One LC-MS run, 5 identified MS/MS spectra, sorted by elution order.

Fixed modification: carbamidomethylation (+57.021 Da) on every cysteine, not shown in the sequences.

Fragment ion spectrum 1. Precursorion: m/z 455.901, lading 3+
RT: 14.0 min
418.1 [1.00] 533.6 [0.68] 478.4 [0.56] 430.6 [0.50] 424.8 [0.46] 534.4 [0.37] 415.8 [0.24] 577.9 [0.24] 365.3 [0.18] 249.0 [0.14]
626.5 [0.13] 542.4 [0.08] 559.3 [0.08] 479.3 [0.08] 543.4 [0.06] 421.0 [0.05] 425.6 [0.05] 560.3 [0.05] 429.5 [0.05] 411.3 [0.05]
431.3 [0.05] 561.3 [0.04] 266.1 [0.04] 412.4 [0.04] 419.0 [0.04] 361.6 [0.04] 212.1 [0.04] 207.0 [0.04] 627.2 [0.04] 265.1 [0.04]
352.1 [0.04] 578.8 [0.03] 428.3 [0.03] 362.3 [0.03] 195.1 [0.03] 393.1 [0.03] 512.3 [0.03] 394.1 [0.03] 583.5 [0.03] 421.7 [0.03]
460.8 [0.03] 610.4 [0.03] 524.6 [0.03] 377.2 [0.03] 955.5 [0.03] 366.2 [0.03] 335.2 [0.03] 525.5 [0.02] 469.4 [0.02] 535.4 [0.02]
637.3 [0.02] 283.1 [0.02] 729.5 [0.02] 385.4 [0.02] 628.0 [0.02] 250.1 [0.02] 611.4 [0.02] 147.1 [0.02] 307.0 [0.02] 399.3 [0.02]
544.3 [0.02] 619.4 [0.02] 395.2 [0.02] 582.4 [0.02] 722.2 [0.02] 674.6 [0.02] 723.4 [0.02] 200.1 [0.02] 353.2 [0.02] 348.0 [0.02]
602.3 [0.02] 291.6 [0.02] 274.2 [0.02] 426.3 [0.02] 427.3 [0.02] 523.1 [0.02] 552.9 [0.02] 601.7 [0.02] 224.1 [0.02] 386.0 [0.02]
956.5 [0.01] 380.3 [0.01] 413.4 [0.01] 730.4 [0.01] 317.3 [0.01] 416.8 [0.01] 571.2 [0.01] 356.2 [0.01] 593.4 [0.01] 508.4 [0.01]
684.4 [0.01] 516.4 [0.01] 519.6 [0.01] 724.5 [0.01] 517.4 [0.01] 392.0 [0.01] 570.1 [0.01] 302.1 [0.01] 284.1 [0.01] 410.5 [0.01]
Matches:
  NPAQPEFHQAVK	near certain, 99%
Explained intensity: 37%
Fragment ions: 147.1 (y1+) | 195.1 (b2-NH3+) | 212.1 (b2+) | 265.1 (b3-H2O+) | 283.1 (b3+) | 365.3 (y6++) | 411.3 (b4+) | 418.1 (y11+++) | 478.4 (y8++) | 542.4 (y9++) | 577.9 (y10++) | 610.4 (b11++) | 626.5 (y11++) | 637.3 (b6+) | 729.5 (y6+) | 730.4 (y6+ isotope) | 955.5 (y8+) | 956.5 (y8+ isotope)

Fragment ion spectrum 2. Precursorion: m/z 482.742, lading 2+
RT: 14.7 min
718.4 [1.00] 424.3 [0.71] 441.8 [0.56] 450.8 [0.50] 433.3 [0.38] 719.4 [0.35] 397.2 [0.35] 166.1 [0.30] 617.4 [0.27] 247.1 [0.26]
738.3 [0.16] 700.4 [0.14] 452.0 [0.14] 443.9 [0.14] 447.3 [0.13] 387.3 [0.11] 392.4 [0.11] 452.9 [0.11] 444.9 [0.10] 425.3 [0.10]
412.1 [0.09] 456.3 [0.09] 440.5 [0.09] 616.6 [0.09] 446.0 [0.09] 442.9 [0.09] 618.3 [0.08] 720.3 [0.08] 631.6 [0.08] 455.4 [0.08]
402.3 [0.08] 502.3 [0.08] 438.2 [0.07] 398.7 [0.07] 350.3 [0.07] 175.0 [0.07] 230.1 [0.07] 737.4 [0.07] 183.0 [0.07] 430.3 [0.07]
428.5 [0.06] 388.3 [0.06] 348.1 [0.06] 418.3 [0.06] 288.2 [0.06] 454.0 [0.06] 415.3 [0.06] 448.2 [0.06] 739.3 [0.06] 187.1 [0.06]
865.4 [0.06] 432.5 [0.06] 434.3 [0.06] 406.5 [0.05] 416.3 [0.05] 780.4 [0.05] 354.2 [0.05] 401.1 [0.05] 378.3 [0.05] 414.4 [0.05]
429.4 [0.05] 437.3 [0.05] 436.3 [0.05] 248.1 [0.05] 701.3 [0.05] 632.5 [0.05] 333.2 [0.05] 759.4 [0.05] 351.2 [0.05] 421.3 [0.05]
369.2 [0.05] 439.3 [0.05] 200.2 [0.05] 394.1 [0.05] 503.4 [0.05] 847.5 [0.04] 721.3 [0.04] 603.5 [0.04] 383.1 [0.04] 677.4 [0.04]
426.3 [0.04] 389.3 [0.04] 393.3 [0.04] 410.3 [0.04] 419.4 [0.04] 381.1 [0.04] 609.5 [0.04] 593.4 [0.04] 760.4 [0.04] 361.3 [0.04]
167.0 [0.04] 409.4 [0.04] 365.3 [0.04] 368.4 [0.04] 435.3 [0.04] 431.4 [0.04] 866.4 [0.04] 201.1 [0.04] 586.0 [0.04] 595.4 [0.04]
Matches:
  VM[Oxidation]TDDVIR	near certain, 99%
Explained intensity: 29%
Fragment ions: 175.0 (y1+) | 247.1 (b2+) | 288.2 (y2+) | 348.1 (b3+) | 387.3 (y3+) | 433.3 (y7++) | 502.3 (y4+) | 617.4 (y5+) | 618.3 (y5+ isotope) | 677.4 (b6+) | 700.4 (y6-H2O+) | 718.4 (y6+) | 719.4 (y6+ isotope) | 865.4 (y7+) | 866.4 (y7+ isotope)

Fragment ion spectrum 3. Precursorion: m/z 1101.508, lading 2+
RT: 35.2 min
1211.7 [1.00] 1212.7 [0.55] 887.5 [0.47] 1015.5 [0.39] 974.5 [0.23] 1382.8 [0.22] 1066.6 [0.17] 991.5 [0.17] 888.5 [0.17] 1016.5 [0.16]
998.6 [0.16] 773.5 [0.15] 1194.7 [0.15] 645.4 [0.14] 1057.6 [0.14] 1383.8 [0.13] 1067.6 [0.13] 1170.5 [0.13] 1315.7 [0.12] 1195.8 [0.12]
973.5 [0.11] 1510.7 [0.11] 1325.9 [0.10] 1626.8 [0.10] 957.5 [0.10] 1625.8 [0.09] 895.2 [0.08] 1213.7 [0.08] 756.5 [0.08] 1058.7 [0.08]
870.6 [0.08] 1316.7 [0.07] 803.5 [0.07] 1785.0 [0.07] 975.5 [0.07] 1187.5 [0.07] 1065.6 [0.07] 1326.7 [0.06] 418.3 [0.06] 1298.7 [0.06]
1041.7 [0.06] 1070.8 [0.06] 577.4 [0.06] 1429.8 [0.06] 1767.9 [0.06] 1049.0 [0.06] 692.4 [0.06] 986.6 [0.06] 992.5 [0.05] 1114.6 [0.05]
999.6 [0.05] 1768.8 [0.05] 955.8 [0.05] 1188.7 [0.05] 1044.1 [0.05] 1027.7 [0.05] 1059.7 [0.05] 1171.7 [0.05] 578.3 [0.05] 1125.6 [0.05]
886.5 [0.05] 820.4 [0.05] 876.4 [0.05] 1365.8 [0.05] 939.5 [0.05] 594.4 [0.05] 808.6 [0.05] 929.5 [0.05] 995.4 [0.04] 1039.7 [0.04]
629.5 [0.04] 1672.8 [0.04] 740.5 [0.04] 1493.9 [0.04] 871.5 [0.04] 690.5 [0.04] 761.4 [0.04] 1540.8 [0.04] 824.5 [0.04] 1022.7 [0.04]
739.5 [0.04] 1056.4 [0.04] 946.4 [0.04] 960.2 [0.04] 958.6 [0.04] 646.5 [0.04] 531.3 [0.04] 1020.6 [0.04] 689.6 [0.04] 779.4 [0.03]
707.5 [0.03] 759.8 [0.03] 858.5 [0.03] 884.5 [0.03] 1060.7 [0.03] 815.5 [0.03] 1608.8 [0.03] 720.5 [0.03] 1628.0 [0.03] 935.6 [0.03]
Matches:
  VNAEYDQGNPVQNQNLNER	near certain, 99%
Explained intensity: 70%
Fragment ions: 418.3 (y3+) | 531.3 (y4+) | 577.4 (b5+) | 645.4 (y5+) | 646.5 (y5+ isotope) | 692.4 (b6+) | 773.5 (y6+) | 803.5 (b7-NH3+) | 820.4 (b7+) | 887.5 (y7+) | 888.5 (y7+ isotope) | 895.2 (y15++) | 973.5 (b9-H2O+) | 974.5 (b9-NH3+) | 975.5 (b9-NH3+ isotope) | 991.5 (b9+) | 992.5 (b9+ isotope) | 998.6 (y8-NH3+) | 999.6 (y8-NH3+ isotope) | 1015.5 (y8+) | 1016.5 (y8+ isotope) | 1114.6 (y9+) | 1170.5 (b11-NH3+) | 1171.7 (b11-NH3+ isotope) | 1187.5 (b11+) | 1188.7 (b11+ isotope) | 1194.7 (y10-NH3+) | 1195.8 (y10-NH3+ isotope) | 1211.7 (y10+) | 1212.7 (y10+ isotope) | 1298.7 (b12-NH3+) | 1315.7 (b12+) | 1316.7 (b12+ isotope) | 1325.9 (y11+) | 1326.7 (y11+ isotope) | 1365.8 (y12-NH3+) | 1382.8 (y12+) | 1383.8 (y12+ isotope) | 1429.8 (b13+) | 1493.9 (y13-NH3+) | 1510.7 (y13+) | 1540.8 (b14-NH3+) | 1608.8 (y14-NH3+) | 1625.8 (y14+) | 1626.8 (y14+ isotope) | 1767.9 (b16-NH3+) | 1768.8 (b16-NH3+ isotope) | 1785.0 (b16+)

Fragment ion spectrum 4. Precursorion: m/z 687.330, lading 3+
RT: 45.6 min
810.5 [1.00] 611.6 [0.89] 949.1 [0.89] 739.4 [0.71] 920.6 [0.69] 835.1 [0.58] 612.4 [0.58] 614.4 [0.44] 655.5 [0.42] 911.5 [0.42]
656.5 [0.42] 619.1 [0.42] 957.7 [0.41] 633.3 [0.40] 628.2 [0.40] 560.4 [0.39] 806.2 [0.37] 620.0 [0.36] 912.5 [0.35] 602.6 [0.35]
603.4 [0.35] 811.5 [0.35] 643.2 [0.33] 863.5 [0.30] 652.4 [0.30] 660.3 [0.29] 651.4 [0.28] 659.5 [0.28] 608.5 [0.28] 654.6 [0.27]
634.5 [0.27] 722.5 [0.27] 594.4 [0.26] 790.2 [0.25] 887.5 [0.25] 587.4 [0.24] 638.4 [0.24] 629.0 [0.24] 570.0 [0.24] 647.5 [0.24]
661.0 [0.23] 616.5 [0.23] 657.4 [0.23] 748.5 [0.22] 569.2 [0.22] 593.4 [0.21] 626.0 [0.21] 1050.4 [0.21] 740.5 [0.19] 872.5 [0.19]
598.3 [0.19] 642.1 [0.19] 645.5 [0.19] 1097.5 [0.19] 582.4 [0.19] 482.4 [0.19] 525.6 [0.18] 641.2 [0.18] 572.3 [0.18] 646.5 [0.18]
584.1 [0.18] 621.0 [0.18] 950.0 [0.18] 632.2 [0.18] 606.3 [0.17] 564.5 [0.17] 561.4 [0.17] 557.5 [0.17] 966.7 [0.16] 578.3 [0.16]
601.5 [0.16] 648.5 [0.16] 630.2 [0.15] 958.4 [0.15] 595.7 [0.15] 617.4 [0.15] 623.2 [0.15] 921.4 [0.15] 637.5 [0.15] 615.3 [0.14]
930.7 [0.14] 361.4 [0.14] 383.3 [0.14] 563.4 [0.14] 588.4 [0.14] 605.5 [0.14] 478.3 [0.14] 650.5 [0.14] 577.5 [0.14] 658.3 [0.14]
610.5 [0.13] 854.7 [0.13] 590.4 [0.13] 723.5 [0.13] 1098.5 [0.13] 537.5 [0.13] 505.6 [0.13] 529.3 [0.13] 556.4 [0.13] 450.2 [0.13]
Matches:
  YGNDDDRVDSIAQEVVHK	near certain, 99%
Explained intensity: 29%
Fragment ions: 383.3 (y3+) | 450.2 (b4+) | 482.4 (y4+) | 563.4 (y10++) | 611.6 (y5+) | 626.0 (b11++) | 633.3 (y17+++) | 739.4 (y6+) | 740.5 (y6+ isotope) | 748.5 (y13++) | 806.2 (y14++) | 810.5 (y7+) | 811.5 (y7+ isotope) | 863.5 (y15++) | 920.6 (y16++) | 949.1 (y17++) | 957.7 (b17++) | 1050.4 (b9+)

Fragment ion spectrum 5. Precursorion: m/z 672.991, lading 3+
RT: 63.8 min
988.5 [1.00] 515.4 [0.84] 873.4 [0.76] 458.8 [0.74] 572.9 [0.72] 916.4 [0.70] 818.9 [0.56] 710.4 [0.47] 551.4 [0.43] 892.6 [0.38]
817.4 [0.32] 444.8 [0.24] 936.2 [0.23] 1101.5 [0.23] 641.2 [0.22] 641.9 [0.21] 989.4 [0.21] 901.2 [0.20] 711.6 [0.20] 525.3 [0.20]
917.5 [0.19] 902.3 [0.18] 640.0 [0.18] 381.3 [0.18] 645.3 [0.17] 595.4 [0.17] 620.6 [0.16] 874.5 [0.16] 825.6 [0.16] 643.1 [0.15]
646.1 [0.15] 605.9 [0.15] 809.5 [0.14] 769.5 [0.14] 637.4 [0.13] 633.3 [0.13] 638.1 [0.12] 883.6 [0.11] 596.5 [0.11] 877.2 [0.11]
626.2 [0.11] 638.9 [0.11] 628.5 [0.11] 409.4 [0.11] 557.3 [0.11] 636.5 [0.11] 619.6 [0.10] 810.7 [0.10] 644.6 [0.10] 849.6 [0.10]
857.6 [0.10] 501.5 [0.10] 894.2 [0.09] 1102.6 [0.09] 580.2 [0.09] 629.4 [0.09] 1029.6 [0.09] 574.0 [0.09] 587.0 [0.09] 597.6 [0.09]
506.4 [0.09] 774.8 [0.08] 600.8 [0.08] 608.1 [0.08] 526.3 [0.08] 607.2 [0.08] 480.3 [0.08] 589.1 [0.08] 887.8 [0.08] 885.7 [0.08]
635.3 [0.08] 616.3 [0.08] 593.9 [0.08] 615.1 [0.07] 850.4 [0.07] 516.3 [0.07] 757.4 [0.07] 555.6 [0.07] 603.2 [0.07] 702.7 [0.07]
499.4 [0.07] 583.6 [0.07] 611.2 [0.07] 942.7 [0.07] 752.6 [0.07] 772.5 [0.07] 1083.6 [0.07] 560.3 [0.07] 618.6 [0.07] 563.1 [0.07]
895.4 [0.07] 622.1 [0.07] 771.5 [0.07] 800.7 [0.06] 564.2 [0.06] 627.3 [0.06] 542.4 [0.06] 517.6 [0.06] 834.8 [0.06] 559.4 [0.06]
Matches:
  YRPVEGDVLDYDDVYAK	near certain, 99%
Explained intensity: 52%
Fragment ions: 381.3 (y3+) | 409.4 (b7++) | 458.8 (b8++) | 480.3 (y4+) | 515.4 (b9++) | 551.4 (y9++) | 572.9 (b10++) | 595.4 (y5+) | 600.8 (y10++) | 645.3 (b5+) | 710.4 (y6+) | 769.5 (b13++) | 817.4 (b7+) | 818.9 (b14++) | 849.6 (y15++) | 873.4 (y7+) | 874.5 (y7+ isotope) | 916.4 (b8+) | 917.5 (b8+ isotope) | 936.2 (b16++) | 988.5 (y8+) | 989.4 (y8+ isotope) | 1029.6 (b9+) | 1101.5 (y9+) | 1102.6 (y9+ isotope)

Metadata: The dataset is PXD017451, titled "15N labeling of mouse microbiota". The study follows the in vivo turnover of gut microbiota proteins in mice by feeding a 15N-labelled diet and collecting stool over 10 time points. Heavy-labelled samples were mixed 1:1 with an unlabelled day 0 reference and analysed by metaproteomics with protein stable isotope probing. Conditions of this sample: organism: Mus musculus gut microbiota; material: stool; treatment: 15N-labelled diet; mixture: labelled sample plus unlabelled day 0 reference. Proteolysis: trypsin. How were the spectra acquired? On LTQ Orbitrap Elite, using CID. Fragments were measured at unit resolution, so match them within 0.5 m/z.